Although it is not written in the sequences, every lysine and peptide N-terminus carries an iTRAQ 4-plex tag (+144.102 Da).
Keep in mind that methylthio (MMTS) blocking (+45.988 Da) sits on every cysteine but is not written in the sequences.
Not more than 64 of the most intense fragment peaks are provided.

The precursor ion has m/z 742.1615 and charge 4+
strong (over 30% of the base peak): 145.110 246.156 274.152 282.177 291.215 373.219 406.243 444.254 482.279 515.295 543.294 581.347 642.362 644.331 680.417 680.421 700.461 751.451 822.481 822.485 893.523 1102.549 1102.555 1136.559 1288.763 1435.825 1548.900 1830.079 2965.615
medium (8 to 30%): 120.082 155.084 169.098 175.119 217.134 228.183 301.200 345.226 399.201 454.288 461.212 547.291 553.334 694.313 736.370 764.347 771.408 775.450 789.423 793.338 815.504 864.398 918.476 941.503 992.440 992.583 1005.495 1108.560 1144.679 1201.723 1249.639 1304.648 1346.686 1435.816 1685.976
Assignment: EVAAECAKPALLFSGGKDSLVLLR (99%)
Molecular formula: C124[13C]9H225N32[15N]3O36S2 | Monoisotopic mass: 2964.6506 Da | Share of listed intensity explained: 40% | Bonds covered: 15 of 23 | Protein match: Sulfate adenylyltransferase subunit 2 (DN052_11850, A0A2W1K3A6) | Residues: 31-54 | Species: Acidithiobacillus ferrooxidans | Order not shown by the fragments: A7-K8, P9-A10, G15-K17, S19-L23
Ions assigned: y1 at 175.119 | y6 at 700.461 | y7 at 815.504 | y10 at 1201.723 | y11 at 1288.763 | y12 at 1435.825 | y13 at 1548.900 | y16 at 1830.079 | b1 at 274.152 | b2 at 373.219 | b3 at 444.254 | b4 at 515.295 | b5 at 644.331 | b6 at 793.338 | b8 at 1136.559 | b10 at 1304.648 | y14-H2O++ at 822.485 | a1 at 246.156 | a2 at 345.226 | a8 at 1108.560 | int PAL at 282.177 | imm F at 120.082 | cleaved tag at 145.110

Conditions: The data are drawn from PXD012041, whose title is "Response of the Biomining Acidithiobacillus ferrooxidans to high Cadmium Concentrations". The sample was sourced from Acidithiobacillus ferrooxidans ATCC 53993. Proteins were subjected to digestion with trypsin. Instrument for these spectra: TripleTOF 5600.